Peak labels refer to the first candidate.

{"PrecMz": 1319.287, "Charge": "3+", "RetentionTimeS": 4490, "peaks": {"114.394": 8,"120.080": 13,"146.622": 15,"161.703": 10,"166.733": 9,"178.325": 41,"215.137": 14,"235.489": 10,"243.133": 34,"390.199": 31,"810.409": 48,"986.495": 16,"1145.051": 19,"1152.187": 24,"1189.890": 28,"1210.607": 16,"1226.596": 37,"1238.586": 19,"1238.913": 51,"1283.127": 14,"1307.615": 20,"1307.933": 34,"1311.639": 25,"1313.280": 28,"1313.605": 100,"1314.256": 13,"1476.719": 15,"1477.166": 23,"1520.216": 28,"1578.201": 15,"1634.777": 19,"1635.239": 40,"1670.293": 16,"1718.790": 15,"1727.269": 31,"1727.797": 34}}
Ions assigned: [(810.409, "y8"), (986.495, "y17^2+"), (1145.051, "y20^2+"), (1226.596, "y21^2+"), (1283.127, "y22^2+"), (1311.639, "y23^2+"), (1476.719, "y26^2+"), (1520.216, "y27^2+"), (1634.777, "y29^2+"), (1670.293, "y30^2+"), (1727.269, "y31^2+"), (1238.586, "y33^3+"), (243.133, "b2"), (390.199, "b3"), (1718.790, "y31-NH3^2+"), (215.137, "a2"), (1313.280, "p-H2O^3+"), (1313.605, "p-NH3^3+"), (120.080, "Imm-F"), (1238.913, "y33^3+ isotope")]
Best hit: ELFINANDSSNEGIYSTERPYFSVQFHPESAPGPR - very likely
Explained intensity: 63%; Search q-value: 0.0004

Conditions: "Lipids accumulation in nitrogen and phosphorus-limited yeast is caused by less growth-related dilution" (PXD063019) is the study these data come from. The study covers Yarrowia lipolytica and Rhodotorula toruloides. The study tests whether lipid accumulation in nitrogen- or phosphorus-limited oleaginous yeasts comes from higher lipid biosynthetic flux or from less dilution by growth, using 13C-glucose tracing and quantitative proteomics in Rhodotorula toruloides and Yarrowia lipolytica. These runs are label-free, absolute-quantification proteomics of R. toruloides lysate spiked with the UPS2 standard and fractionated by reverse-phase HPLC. The sample: strain: IFO0880; material: cells; method: label-free data-dependent acquisition, Orbitrap Fusion Lumos. Peptides were generated by digestion with trypsin. Ion dissociation was performed by HCD.